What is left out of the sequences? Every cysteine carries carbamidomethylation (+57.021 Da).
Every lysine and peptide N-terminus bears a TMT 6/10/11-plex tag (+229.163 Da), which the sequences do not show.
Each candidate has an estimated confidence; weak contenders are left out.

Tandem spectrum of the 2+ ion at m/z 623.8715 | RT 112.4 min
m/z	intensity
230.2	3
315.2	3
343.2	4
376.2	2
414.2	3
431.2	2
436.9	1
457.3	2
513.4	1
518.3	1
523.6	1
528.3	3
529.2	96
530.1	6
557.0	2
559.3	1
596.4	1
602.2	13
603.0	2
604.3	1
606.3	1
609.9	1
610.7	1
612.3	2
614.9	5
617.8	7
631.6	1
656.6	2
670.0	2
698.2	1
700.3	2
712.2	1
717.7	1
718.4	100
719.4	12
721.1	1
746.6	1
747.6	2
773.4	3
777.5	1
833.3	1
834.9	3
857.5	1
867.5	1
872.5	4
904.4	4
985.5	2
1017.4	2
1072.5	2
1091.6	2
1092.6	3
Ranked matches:
1. IADPFVLSR | secure, 99%
Molecular formula: C55[13C]4H96N13[15N]O15
Precursor mass error: +0.0 ppm
Share of listed intensity explained: 76%
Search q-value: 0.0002
Residues whose order the peaks leave open: P4-F5
Labelled peaks: 315.2 (a1+); 343.2 (b1+); 414.2 (b2+); 529.2 (b3+); 530.1 (b3+ isotope); 614.9 (p-H2O++); 700.3 (y6-H2O+); 718.4 (y6+); 719.4 (y6+ isotope); 773.4 (b5+); 872.5 (b6+); 904.4 (y8+); 985.5 (b7+); 1072.5 (b8+)

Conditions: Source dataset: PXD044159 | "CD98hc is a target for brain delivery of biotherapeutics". The biological material was derived from Homo sapiens. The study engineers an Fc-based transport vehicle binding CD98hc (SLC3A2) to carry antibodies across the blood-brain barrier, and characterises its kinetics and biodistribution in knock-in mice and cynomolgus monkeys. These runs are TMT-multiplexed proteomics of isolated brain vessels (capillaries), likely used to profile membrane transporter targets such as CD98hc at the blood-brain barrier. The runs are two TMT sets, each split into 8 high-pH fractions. Digestion: trypsin. Spectra were acquired by CID fragmentation; the instrument was Orbitrap Fusion. Fragment masses are of low resolution, good to about 0.5 m/z.